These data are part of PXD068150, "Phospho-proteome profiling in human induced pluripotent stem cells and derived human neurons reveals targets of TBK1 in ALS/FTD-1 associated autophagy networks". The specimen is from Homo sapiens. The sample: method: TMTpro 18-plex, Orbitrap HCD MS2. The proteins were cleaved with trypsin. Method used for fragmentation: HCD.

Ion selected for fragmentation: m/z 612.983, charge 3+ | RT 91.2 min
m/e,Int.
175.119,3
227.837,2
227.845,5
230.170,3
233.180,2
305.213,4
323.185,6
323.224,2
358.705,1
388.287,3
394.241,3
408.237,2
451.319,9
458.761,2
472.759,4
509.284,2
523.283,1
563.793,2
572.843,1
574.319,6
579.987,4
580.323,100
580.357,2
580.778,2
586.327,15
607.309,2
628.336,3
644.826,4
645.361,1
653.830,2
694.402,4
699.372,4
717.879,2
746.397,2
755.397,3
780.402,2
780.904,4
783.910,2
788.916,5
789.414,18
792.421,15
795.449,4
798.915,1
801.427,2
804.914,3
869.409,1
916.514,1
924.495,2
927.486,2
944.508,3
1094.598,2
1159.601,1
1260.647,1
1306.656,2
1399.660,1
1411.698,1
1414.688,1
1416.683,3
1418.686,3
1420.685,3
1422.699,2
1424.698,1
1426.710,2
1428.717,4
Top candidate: [TMTpro]-S[Phospho]RDAVETNEK[TMTpro]
Confidence: secure
Modifications: a TMTpro tag on the N-terminus, phosphorylation on S1 and a TMTpro tag on K10
Chemical formula: C61[13C]14H128N17[15N]4O29P
Matched intensity: 50%
Backbone bonds with an ion: 6 of 9
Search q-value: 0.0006
Protein: TATA-binding protein-associated factor 172 (BTAF1, O14981)
Residues: 224-233
Annotation: 305.21 whole tag; 323.19 b3-H3PO4(2+); 358.71 b4-H3PO4(2+); 408.24 b5-H3PO4(2+); 451.32 y1; 472.76 b6-H3PO4(2+); 523.28 b7-H3PO4(2+); 580.32 prec-H3PO4(3+); 580.36 y2; 607.31 prec-NH3(3+); 644.83 b9-H3PO4(2+); 645.36 b3-H3PO4; 694.40 y3; 795.45 y4; 924.50 y5; 944.51 b6-H3PO4; 1094.60 y7; 1159.60 b8-H3PO4